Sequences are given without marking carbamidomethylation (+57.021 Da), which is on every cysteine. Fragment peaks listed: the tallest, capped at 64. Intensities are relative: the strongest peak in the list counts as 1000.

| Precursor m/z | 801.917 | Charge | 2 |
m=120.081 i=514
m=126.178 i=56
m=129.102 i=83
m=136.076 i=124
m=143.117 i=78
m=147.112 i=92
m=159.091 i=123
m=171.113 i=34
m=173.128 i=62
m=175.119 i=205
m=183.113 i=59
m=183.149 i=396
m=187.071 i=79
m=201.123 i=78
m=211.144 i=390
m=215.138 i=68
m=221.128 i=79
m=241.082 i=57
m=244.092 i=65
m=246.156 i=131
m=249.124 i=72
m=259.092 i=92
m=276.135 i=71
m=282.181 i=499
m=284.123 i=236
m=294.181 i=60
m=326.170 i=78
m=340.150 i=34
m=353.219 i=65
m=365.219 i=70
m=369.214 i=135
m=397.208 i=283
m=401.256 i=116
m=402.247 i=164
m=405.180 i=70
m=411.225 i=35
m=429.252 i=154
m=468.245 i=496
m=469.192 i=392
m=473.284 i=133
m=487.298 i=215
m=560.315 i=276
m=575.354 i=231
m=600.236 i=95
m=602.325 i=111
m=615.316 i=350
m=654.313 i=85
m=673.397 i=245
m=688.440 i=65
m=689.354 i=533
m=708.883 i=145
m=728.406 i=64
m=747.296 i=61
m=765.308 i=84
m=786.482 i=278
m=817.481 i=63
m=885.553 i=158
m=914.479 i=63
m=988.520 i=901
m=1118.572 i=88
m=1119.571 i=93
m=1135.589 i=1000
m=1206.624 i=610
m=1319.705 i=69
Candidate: ADPLAFWLSDQLAR (near certain)
Modified residues: none
Calculated mass: 1601.8202 Da
Intensity explained: 67%
Observed mass: 1601.819 Da
Order not shown by the fragments: A1-D2, W7-L8, Q11-L12
Labelled peaks: 1135.589: y9, 988.520: y8, 1206.624: y10, 689.354: y6, 120.081: Imm-F, 282.181: int(PLA), 468.245: b5, 183.149: int(PL-CO), 211.144: int(PL), 615.316: b6, 397.208: b4, 284.123: b3, 487.298: y4, 175.119: y1, 429.252: int(PLAF), 708.883: y12²⁺, 369.214: a4, 246.156: y2, 159.091: Imm-W, 602.325: y5, 187.071: b2, 201.123: int(LS), 326.170: int(DPL), 1319.705: y11, 244.092: int(DQ), 914.479: b8, 173.128: int(LS-CO), 183.113: int(LS-H2O)

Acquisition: Organism(s): Escherichia coli. Sample details: strain: K-12; material: cell pellet; medium: M9 minimal medium with glucose. Proteolytic enzyme: trypsin. Instrument: Q Exactive Plus, HCD.